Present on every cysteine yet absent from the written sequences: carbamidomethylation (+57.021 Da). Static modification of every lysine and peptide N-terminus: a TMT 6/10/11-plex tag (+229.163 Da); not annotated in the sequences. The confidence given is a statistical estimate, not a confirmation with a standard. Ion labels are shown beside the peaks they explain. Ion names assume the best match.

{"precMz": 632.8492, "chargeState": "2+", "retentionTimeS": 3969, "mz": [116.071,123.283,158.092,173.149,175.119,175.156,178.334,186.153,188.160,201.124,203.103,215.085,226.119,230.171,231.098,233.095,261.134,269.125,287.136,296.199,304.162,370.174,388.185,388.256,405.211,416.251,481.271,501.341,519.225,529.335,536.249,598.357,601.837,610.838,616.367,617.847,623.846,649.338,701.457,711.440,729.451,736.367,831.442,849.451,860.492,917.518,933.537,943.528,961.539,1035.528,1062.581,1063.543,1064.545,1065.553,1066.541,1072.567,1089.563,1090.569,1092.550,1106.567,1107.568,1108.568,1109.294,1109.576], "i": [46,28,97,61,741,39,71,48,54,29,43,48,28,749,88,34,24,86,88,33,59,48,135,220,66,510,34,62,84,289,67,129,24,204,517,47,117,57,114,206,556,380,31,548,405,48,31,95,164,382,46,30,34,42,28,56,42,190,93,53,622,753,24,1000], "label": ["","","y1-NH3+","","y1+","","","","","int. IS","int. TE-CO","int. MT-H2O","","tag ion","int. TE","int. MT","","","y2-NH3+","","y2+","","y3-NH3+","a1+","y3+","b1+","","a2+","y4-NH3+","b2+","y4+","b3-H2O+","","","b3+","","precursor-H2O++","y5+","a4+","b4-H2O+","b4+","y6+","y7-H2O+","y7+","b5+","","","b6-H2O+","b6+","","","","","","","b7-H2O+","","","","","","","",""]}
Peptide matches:
1. WISIMTER (prob. 0.99)
Modified residues: only the fixed ones
Calculated mass: 1263.6848 Da
Precursor error: -0.8 ppm
Matched intensity: 61%
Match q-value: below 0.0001
Precursor neutral mass: 1263.684 Da
Residues the ladder does not order: none

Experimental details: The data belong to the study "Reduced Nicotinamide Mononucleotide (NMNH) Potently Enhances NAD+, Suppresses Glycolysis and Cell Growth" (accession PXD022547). Biological source: Homo sapiens. Experimental condition: material: cultured cells. Digested with trypsin. The fragmentation method was HCD, and the measurements were made on Orbitrap Fusion Lumos.